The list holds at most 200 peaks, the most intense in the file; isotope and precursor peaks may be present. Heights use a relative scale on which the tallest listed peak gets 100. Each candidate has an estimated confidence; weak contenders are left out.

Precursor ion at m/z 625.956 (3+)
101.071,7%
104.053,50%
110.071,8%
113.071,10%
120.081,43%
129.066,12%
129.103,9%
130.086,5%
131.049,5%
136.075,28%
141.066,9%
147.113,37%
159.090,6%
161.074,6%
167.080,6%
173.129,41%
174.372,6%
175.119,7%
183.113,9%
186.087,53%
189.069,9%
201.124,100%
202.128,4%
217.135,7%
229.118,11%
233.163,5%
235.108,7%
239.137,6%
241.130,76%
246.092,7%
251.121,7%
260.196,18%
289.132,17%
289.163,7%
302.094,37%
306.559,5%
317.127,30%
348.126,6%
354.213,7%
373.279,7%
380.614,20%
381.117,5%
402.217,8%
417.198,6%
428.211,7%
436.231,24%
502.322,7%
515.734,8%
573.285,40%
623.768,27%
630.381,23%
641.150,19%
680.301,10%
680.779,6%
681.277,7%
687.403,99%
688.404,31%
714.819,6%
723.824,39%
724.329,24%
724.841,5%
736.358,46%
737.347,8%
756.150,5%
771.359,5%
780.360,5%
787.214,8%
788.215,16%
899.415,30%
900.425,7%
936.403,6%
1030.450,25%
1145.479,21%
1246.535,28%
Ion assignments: y1 +R = 175.119, y2 +N = 289.163, y3 +F = 436.231, y4 +H = 573.285, y5 +Y = 736.358, y6 +Y = 899.415, y7 +M = 1030.450, y7²⁺ = 515.734, y8 +D = 1145.479, y9 +T = 1246.535, y9²⁺ = 623.768, y10²⁺ +L = 680.301, y11²⁺ +S = 723.824, y12²⁺ +I = 780.360, b2 +AG = 129.066, b3 +G = 186.087, b4 +M = 317.127, y11-H2O²⁺ = 714.819, y12-H2O²⁺ = 771.359, a2 = 101.071, a4 = 289.132, GM-CO internal = 161.074, IS-CO internal = 173.129, IS-H2O internal = 183.113, GM internal = 189.069, IS internal = 201.124, GGM internal = 246.092, SLTD internal = 417.198, immonium M = 104.053, immonium H = 110.071, immonium F = 120.081, immonium Y = 136.075, IS internal M+1 = 202.128, y11²⁺ M+1 = 724.329, y6 M+1 = 900.425
Peptide candidates: {"AGGMISLTDMYYHFNR": 0.99}
Molecular formula: C83H122N22O24S2
Calculated mass: 1874.8444 Da
Explained intensity: 58%
Bonds covered: 14 of 15
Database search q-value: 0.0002
Protein: Vacuolar protein sorting-associated protein 36 (VPS36, Q9FF81)
Position in protein: 285-300
Organism: Arabidopsis thaliana
Precursor neutral mass: 1874.846 Da
Residues whose order the peaks leave open: A1-G2

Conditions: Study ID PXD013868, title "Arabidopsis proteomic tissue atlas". Sample: Arabidopsis thaliana. Enzyme: trypsin. Spectra were acquired by HCD fragmentation; the instrument was Q Exactive HF.